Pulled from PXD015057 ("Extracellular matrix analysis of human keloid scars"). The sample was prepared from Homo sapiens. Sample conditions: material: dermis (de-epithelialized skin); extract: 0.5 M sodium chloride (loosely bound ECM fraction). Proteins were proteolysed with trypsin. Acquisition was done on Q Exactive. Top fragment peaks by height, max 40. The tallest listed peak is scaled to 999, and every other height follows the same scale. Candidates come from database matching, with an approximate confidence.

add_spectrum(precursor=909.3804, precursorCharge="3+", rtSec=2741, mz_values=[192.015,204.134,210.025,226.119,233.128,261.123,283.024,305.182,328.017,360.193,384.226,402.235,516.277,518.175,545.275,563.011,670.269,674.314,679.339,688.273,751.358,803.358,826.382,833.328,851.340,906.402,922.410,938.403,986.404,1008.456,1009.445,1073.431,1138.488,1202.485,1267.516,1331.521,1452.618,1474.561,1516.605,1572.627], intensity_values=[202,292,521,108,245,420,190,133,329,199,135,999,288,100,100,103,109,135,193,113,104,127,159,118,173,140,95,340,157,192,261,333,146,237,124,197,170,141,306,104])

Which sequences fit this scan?
* GIDSEDAYPYVGQEESC(cam)M(ox)YNPTGK: 0.99

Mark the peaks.
402.235 is y4, 261.123 is int YP, 938.403 is y16++, 1073.431 is y9, 1516.605 is y13, 204.134 is y2, 516.277 is y5, 1009.445 is y9-CH4SO, 233.128 is int YP-CO, 1202.485 is y10, 360.193 is int PYV, 1331.521 is y11, 679.339 is y6, 851.340 is b8, 826.382 is y7, 986.404 is y8, 1138.488 is y10-CH4SO, 906.402 is y16-CH4SO++, 674.314 is int PYVGQE, 384.226 is y4-H2O, 305.182 is y3, 833.328 is b8-H2O, 688.273 is b7, 670.269 is b7-H2O, 545.275 is int PYVGQ, 922.410 is y8-CH4SO